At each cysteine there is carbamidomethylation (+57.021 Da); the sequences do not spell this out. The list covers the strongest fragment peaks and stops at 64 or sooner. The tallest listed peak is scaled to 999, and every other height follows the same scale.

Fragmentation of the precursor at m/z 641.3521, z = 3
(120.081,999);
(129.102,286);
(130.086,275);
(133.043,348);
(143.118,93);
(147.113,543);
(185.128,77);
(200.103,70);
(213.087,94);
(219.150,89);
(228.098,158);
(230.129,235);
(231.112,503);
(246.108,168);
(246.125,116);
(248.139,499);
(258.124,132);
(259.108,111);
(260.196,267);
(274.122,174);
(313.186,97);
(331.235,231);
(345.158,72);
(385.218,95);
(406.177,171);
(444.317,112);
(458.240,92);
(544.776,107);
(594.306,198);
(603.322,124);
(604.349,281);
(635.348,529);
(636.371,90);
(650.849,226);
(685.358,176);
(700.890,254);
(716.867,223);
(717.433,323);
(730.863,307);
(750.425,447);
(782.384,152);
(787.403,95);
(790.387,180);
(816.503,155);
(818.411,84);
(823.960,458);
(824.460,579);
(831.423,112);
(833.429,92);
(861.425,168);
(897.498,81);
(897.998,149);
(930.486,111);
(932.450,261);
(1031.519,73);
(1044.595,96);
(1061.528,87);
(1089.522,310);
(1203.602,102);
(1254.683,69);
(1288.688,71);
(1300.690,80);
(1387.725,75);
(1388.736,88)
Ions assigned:
147.113: y(1)+
260.196: y(2)+
331.235: y(3)+
444.317: y(4)+
604.349: y(5)+
717.433: y(6)+
816.503: y(7)+
1044.595: y(9)+
636.371: y(11)++
700.890: y(12)++
750.425: y(13)++
823.960: y(14)++
897.498: y(15)++
129.102: y(1)-H2O+
130.086: y(1)-NH3+
258.124: b(2)-H2O+
259.108: b(2)-NH3+
406.177: b(3)-NH3+
790.387: b(6)-NH3+
861.425: b(7)-NH3+
1089.522: b(9)-NH3+
544.776: b(9)-H2O++
594.306: b(10)-H2O++
1300.690: b(11)-H2O+
650.849: b(11)-H2O++
730.863: b(12)-H2O++
787.403: b(13)-H2O++
248.139: a(2)+
635.348: precursor-H2O+++
185.128: int(IA)
246.125: int(LC-CO)
274.122: int(LC)
345.158: int(CIA)
385.218: int(VER)
458.240: int(LCIA)
120.081: Imm-F
133.043: Imm-C(cam)
824.460: y(14)++ M+1
897.998: y(15)++ M+1
Ranking: {"QFFVERAPMVLCIALK": "secure, 99%"}
PTMs: only the fixed ones
Elemental formula: C89H144N22O21S2
Theoretical neutral mass: 1921.0318 Da
Precursor error: +1.4 ppm
Matched intensity: 74%
Protein match: Ubiquitin carboxyl-terminal hydrolase (LOC113501537, A0A7E5WEC8)
Residues: 322-337
Protein's organism: Trichoplusia ni
Measured neutral mass: 1921.034 Da
Order taken from the database: R6-A7, P8-M9

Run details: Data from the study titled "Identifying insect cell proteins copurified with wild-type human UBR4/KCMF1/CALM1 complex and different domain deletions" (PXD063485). Sample source (organism): Trichoplusia ni. Conditions of this sample: strain: High Five cells; material: purified recombinant human UBR4/KCMF1/CALM1 complex with copurified insect proteins; extract: HisTrap affinity and size-exclusion purification. Enzyme used for proteolysis: trypsin. Acquired on Orbitrap Exploris 480 with HCD.